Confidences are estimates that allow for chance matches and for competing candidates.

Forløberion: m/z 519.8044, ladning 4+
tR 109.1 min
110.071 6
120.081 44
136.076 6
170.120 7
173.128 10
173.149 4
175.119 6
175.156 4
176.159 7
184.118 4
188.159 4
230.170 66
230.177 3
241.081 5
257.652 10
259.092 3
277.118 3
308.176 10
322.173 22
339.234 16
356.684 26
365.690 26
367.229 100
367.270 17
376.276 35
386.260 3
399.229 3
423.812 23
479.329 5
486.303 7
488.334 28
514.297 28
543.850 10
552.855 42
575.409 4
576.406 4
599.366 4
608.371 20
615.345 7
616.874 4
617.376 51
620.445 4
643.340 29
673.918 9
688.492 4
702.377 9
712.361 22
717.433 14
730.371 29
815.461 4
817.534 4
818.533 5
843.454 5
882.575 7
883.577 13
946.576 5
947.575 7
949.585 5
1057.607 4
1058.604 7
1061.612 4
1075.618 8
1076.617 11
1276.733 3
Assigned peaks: 110.071 is imm. H, 120.081 is imm. F, 184.118 is b1++, 230.170 is cleaved tag, 241.081 is EE-H2O internal, 257.652 is b2++, 259.092 is EE internal, 277.118 is FE internal, 322.173 is b3++, 339.234 is a1, 356.684 is b4-H2O++, 365.690 is b4++, 367.229 is b1, 367.270 is y2++, 376.276 is y1, 423.812 is y3++, 479.329 is y4-H2O++, 486.303 is a2, 488.334 is y4++, 514.297 is b2, 543.850 is y5-H2O++, 552.855 is y5++, 608.371 is y6-H2O++, 615.345 is a3, 617.376 is y6++, 643.340 is b3, 673.918 is y7++, 702.377 is a4, 712.361 is b4-H2O, 717.433 is y8++, 730.371 is b4, 815.461 is a5, 843.454 is b5
Potential peptides:
1. [+229.1629]-HFESLEEELK[+229.1629]K[+229.1629], 0.99
Calculated mass: 2075.1871 Da | Explained intensity: 81% | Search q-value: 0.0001 | Protein match: Leucine zipper protein 1 (LUZP1, A0A0B8RZE5) | Protein positions: 304-314 | Species: Sus scrofa | Order not shown by the fragments: none

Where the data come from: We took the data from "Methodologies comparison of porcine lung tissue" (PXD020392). The sample was taken from Sus scrofa domesticus. Enzymatic digestion was performed using trypsin. For these measurements the instrument was Orbitrap Fusion Lumos and fragmentation was done by HCD.